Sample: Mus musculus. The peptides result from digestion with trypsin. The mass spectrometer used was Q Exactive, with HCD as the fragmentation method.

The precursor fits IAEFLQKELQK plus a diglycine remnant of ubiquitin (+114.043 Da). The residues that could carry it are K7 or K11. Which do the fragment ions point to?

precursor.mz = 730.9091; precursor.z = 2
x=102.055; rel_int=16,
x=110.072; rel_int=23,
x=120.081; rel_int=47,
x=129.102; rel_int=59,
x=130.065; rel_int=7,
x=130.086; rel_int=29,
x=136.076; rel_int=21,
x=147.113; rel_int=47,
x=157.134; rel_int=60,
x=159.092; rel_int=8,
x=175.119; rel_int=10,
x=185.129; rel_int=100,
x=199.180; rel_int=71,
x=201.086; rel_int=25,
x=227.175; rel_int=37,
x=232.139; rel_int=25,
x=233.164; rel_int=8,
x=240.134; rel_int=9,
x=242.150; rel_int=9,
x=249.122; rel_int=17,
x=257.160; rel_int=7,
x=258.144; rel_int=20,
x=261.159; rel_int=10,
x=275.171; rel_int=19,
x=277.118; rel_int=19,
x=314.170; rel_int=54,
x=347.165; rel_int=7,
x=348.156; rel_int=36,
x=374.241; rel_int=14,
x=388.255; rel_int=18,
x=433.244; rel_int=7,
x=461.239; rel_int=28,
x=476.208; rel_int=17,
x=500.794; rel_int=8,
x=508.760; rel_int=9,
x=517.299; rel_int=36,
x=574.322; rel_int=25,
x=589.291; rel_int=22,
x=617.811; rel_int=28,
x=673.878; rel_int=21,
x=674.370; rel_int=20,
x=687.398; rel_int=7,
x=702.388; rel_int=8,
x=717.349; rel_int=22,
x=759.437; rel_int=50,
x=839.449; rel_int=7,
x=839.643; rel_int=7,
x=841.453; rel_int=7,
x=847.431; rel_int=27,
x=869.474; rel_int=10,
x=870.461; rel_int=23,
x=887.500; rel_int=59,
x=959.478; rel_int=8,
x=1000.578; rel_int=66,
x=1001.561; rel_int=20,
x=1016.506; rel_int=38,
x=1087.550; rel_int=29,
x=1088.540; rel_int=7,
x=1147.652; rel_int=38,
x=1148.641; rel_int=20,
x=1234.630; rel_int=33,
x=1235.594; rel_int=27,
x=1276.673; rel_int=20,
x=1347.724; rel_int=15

The evidence from y1 at 147.113, y2 at 275.171 and y4 at 517.299 fits K7 and not K11. The modification is on K7: IAEFLQK(+114.04)ELQK.

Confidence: secure
Fragment assignments:
- 102.06: E immonium
- 120.08: F immonium
- 129.10: y1-H2O
- 130.09: y1-NH3
- 147.11: y1
- 157.13: a2
- 185.13: b2
- 201.09: int AE
- 233.16: int FL-CO
- 242.15: int LQ
- 249.12: int EF-CO
- 257.16: y2-H2O
- 258.14: y2-NH3
- 261.16: int FL
- 275.17: y2
- 277.12: int EF
- 314.17: b3
- 348.16: int AEF
- 388.26: y3
- 433.24: a4
- 461.24: b4
- 500.79: y7++
- 517.30: y4
- 574.32: b5
- 674.37: y10++
- 702.39: b6
- 759.44: y5
- 869.47: y6-H2O
- 870.46: y6-NH3
- 887.50: y6
- 1000.58: y7
- 1147.65: y8
- 1347.72: y10